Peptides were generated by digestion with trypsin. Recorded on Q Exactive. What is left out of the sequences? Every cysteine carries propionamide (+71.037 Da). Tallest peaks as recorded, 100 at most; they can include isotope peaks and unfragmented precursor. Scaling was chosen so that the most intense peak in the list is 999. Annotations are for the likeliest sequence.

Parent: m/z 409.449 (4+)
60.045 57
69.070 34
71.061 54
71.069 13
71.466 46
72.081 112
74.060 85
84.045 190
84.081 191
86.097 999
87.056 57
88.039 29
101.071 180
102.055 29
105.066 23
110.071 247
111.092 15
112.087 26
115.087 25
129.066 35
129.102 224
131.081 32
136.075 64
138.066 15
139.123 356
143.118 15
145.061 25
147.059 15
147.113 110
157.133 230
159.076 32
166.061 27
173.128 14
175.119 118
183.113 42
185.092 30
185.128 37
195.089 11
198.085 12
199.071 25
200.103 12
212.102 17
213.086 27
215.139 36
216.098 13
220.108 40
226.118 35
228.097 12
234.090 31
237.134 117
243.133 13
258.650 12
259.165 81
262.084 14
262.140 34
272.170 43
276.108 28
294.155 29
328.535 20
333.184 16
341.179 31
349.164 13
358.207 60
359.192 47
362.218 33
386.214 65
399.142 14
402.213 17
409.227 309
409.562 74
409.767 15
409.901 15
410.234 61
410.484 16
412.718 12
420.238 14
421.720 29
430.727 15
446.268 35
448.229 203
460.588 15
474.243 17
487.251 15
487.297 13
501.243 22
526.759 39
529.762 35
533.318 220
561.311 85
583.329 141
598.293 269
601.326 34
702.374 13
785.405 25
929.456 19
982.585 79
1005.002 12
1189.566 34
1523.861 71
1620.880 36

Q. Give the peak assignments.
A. immonium S at 60.045; immonium K-NH3 at 84.081; immonium L/I at 86.097; immonium N at 87.056; immonium D at 88.039; immonium H at 110.071; immonium R-NH3 at 112.087; a2 at 157.133; y1 at 175.119; b2 at 185.128; y2 at 272.170; PDK internal at 341.179; y3 at 386.214; SCH internal at 399.142; y4 at 501.243; y9++ at 526.759; y5 at 598.293; y10 at 1189.566

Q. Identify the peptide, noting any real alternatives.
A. ALSCHPDKNPDNPR
Match probability: 0.99

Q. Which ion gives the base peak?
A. The ion observed at m/z 86.097 is immonium L/I. It represents the immonium ion of leucine or isoleucine.

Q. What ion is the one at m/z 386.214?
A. You are looking at y3 at m/z 386.214, which corresponds to the last 3 residues (NPR), charge 1+.

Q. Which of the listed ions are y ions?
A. y1, y2, y3, y4, y5, y9 and y10.